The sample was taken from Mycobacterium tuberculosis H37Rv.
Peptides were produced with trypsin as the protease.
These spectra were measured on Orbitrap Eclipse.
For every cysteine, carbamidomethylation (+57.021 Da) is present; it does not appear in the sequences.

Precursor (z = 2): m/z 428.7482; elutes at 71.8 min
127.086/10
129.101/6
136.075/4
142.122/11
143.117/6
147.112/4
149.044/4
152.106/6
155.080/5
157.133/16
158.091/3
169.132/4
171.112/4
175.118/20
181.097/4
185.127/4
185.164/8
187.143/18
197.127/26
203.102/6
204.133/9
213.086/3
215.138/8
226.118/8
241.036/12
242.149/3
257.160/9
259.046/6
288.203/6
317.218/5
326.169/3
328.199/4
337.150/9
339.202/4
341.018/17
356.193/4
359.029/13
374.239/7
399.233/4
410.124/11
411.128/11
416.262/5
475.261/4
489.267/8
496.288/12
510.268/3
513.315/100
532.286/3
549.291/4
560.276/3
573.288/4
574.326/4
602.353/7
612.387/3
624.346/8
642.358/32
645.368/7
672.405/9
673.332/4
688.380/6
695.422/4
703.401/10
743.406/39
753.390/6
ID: LTEPQLR, 0.99
Formula: C37H65N11O12 | Calculated monoisotopic mass: 855.4814 Da | Cleavages seen: 6 of 6 | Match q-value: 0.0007 | Protein's organism: Mycobacterium tuberculosis | Measured neutral mass: 855.482 Da
Assignments: 513.315 y4, 743.406 y6, 642.358 y5, 197.127 b2-H2O, 175.118 y1, 187.143 a2, 496.288 y4-NH3, 257.160 y4++, 215.138 b2, 226.118 internal-PQ, 624.346 y5-H2O, 288.203 y2, 416.262 y3, 399.233 y3-NH3, 339.202 internal-PQL, 158.091 y1-NH3, 242.149 internal-QL, 326.169 b3-H2O
Probably mixed in: GPTLDGIGK, charge 2, m/z 429.24; its peaks: 147.112 y1, 155.080 b2, 204.133 y2, 317.218 y3, 374.239 y4, 489.267 y5, 602.353 y6, 703.401 y7